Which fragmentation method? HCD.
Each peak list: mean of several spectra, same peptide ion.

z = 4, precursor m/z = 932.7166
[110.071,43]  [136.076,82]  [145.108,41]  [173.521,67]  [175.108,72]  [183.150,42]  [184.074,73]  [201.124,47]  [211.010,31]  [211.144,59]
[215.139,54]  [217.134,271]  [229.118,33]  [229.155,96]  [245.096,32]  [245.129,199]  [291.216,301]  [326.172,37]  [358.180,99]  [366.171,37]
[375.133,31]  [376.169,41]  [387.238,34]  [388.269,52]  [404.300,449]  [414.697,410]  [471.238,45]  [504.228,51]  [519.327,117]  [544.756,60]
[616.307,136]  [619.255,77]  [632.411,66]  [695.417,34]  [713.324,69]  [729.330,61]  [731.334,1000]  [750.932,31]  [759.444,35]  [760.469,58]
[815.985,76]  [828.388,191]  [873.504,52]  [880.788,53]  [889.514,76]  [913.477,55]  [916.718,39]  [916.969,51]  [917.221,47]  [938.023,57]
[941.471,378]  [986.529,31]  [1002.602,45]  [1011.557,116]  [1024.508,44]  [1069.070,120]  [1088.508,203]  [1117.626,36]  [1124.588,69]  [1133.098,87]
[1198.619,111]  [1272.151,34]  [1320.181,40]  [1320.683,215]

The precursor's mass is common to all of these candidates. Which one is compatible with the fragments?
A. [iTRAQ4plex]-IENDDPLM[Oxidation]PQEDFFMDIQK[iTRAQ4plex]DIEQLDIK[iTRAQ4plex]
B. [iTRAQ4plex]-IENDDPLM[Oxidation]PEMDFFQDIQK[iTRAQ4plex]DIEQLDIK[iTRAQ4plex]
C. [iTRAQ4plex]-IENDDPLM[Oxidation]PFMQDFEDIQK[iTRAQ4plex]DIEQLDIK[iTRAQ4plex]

C
Matched b and y ions by option: 21 for A, 21 for B and 26 for C.

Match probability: 99%
Peak assignments:
- 731.334: b5
- 404.300: y2
- 941.471: b7
- 291.216: y1
- 217.134: internal PF-CO
- 1320.683: y19²⁺
- 1088.508: b8
- 245.129: internal PF
- 828.388: b6
- 616.307: b4
- 1069.070: y15²⁺
- 519.327: y3
- 1011.557: y14²⁺
- 1198.619: y17²⁺
- 358.180: internal PLM[Oxidation]
- 1133.098: y16²⁺
- 619.255: internal PFMQD
- 889.514: y6
- 815.985: y11²⁺
- 713.324: b5-H2O
- 1124.588: y16-NH3²⁺
- 632.411: y4
- 211.144: internal PL
- 760.469: y5
- 938.023: y13²⁺
- 913.477: a7
- 880.788: y19³⁺
- 873.504: y12²⁺
- 504.228: internal PFMQ
- 916.969: precursor-CH4SO⁴⁺+i
- 917.221: precursor-CH4SO⁴⁺+2i
- 201.124: internal DI-CO
- 1002.602: y7
- 1024.508: b8-CH4SO
- 183.150: internal PL-CO
- 376.169: internal PFM
- 145.108: intact tag
- 916.718: precursor-CH4SO⁴⁺
- 326.172: internal DPL
- 1117.626: y8
- 759.444: y10²⁺
- 695.417: y9²⁺
- 1272.151: y18²⁺
- 387.238: b2
- 229.118: internal DI
- 245.096: internal M[Oxidation]P
- 375.133: internal MQD
- 750.932: y10-NH3²⁺